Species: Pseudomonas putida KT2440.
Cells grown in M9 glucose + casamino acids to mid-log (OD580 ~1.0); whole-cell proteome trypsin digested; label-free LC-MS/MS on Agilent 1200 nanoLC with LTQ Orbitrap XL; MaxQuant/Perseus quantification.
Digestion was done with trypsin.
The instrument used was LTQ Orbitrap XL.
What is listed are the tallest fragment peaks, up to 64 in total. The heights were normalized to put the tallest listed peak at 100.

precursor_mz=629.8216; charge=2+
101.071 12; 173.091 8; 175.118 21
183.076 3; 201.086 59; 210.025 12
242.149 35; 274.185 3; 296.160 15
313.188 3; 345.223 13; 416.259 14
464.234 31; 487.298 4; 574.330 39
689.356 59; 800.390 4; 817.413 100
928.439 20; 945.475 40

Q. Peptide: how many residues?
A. Its length is 12 residues.

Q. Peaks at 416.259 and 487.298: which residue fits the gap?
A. The residue mass of alanine (A) is 71.037, which matches the gap of 71.039.

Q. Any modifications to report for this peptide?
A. None to report.

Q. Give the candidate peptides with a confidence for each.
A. EALQQDSAAAVR, 99%

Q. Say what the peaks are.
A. 101.071 [imm(Q)]; 173.091 [a2]; 175.118 [y1]; 183.076 [b2-H2O]; 201.086 [b2]; 242.149 [int(LQ)]; 274.185 [y2]; 296.160 [b3-H2O]; 313.188 [int(ALQ)]; 345.223 [y3]; 416.259 [y4]; 464.234 [y9-H2O++]; 487.298 [y5]; 574.330 [y6]; 689.356 [y7]; 800.390 [y8-NH3]; 817.413 [y8]; 928.439 [y9-NH3]; 945.475 [y9]

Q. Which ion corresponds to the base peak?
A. That peak, m/z 817.413, is y8: the last 8 residues (QDSAAAVR), charge 1+.